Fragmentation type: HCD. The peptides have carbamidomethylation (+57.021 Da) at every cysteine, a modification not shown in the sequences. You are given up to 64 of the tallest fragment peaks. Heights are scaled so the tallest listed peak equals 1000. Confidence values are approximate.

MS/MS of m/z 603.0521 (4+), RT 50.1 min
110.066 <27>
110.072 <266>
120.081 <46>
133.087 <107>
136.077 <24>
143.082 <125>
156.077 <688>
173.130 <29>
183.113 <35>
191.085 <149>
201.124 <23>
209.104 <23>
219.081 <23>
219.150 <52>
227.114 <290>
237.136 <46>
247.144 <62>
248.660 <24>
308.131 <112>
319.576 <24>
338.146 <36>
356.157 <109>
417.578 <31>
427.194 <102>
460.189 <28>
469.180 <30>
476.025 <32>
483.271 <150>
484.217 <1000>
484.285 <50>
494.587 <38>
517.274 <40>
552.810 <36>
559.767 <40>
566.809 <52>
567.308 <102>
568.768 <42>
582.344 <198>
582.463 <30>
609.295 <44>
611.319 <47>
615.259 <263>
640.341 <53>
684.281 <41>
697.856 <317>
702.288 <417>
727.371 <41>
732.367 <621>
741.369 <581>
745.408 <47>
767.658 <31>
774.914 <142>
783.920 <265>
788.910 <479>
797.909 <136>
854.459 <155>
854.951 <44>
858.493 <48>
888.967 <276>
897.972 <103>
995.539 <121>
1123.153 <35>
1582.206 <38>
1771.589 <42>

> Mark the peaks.
156.077 y(1)+, 227.114 y(2)+, 356.157 y(3)+, 427.194 y(4)+, 484.217 y(5)+, 615.259 y(6)+, 308.131 y(6)++, 702.288 y(7)+, 247.144 b(2)+, 483.271 b(4)+, 582.344 b(5)+, 745.408 b(6)+, 858.493 b(7)+, 995.539 b(8)+, 566.809 b(9)++, 640.341 b(10)++, 697.856 b(11)++, 741.369 b(12)++, 494.587 b(12)+++, 797.909 b(13)++, 854.459 b(14)++, 897.972 b(15)++, 209.104 y(2)-H2O+, 338.146 y(3)-H2O+, 684.281 y(7)-H2O+, 732.367 b(12)-H2O++, 788.910 b(13)-H2O++, 888.967 b(15)-H2O++, 219.150 a(2)+, 173.130 internal SI-CO, 183.113 internal SI-H2O, 191.085 internal SM-CO, 201.124 internal SI, 219.081 internal SM, 237.136 internal VH, 110.072 imm H, 120.081 imm F, 136.077 imm Y

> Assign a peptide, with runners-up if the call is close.
VFVHVYIHHFDSILSMGAEAH 99%

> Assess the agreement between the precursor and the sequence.
The m/z calculates to 603.0507, so the error is +2.4 ppm.